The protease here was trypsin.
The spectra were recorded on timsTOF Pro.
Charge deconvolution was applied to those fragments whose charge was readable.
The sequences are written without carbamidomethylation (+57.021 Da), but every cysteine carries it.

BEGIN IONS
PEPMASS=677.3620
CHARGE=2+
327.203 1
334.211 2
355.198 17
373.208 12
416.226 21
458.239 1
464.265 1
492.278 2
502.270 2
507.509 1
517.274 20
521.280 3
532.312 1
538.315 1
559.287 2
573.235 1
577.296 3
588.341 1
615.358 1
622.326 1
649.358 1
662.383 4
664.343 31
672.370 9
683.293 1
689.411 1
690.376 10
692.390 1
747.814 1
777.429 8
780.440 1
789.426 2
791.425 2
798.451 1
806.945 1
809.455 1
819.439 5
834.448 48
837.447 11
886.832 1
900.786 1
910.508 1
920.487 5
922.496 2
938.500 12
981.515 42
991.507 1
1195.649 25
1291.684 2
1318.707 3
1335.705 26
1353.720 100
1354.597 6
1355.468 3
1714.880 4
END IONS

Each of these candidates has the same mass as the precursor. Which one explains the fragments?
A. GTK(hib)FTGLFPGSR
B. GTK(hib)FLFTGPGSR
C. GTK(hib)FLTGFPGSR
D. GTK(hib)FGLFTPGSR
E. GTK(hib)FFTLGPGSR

GTK(hib)FGLFTPGSR, candidate D. The number of matched b and y ions is 7 for A, 7 for B, 7 for C, 12 for D and 6 for E.

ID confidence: 90%
Fragment ions: 1353.720 is parent, 834.448 is y8, 981.515 is y9, 664.343 is y6, 1195.649 is y10, 416.226 is y4, 517.274 is y5, 355.198 is b3-18, 938.500 is b8, 373.208 is b3, 837.447 is b7, 690.376 is b6, 672.370 is b6-18, 777.429 is y7, 819.439 is b7-18, 920.487 is b8-18, 662.383 is a6, 577.296 is b5, 502.270 is b4-18, 559.287 is b5-18, 910.508 is a8, 809.455 is a7, 532.312 is internal K(hib)FGL